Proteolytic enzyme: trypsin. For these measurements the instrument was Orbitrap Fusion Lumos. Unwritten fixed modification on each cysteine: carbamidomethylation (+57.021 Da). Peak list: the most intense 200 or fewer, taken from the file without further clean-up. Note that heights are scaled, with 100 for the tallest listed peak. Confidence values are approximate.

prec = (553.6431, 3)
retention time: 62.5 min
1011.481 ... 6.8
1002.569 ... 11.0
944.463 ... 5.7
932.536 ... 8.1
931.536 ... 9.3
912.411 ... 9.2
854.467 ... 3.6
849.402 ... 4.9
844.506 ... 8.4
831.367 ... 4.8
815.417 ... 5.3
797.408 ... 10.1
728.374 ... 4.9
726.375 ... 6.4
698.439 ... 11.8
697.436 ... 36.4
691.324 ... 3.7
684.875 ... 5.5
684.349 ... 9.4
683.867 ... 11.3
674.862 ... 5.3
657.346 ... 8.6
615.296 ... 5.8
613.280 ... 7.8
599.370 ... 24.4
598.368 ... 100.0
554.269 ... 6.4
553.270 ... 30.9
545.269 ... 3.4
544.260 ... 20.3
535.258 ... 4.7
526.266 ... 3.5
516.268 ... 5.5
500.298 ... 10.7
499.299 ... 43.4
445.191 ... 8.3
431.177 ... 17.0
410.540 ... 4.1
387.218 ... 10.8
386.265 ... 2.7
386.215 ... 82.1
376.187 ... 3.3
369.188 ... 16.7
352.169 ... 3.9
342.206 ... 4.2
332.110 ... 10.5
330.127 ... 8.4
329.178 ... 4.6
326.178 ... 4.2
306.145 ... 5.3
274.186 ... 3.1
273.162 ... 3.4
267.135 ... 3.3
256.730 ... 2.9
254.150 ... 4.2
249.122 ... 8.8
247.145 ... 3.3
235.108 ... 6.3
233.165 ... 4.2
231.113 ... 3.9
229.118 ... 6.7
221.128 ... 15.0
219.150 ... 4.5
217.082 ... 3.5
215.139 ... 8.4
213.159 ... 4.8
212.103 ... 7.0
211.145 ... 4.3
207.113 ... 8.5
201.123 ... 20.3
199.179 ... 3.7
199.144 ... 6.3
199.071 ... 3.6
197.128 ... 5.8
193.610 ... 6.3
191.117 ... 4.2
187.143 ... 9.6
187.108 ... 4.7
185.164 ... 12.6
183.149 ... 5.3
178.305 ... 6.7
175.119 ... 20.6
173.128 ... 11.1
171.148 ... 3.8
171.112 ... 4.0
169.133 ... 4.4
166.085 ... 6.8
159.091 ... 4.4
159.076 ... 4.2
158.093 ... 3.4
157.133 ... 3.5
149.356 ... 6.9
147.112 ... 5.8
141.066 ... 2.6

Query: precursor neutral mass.
It comes to 1657.907 Da, via (m/z − 1.00728) × 3.

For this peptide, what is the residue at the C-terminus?
Arginine, i.e. R.

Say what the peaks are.
y1+ 175.12, y3+ 386.22, y3++ 193.61, y4+ 499.30, y5+ 598.37, y6+ 697.44, y7+ 844.51, y8+ 931.54, y9+ 1002.57, b2+ 215.14, b4+ 445.19, b5+ 544.26, b6+ 657.35, b7+ 728.37, b8+ 815.42, y1-NH3+ 158.09, y3-NH3+ 369.19, b2-H2O+ 197.13, b8-H2O+ 797.41, b9-H2O+ 944.46, a2+ 187.14, a5+ 516.27, AS-H2O internal 141.07, AS internal 159.08, VV-CO internal 171.15, LP-CO internal 183.15, VI-CO internal 185.16, TD-H2O internal 199.07, VV internal 199.14, SF-CO internal 207.11, LP internal 211.15, PN internal 212.10, VI internal 213.16, TD internal 217.08, FV-CO internal 219.15, SF internal 235.11, FV internal 247.15, ASF internal 306.15, DDV internal 330.13, TDD internal 332.11, TDDV internal 431.18, y3+ isotope 387.22, y4+ isotope 500.30, b5+ isotope 545.27, y5+ isotope 599.37, y6+ isotope 698.44, y8+ isotope 932.54

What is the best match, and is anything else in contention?
- ITDDVIASFVVLPNR 0.99

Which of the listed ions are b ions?
b2, b4, b5, b6, b7 and b8.

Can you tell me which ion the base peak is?
The ion at m/z 598.368 is y5+, corresponding to the last 5 residues (VLPNR), charge 1+.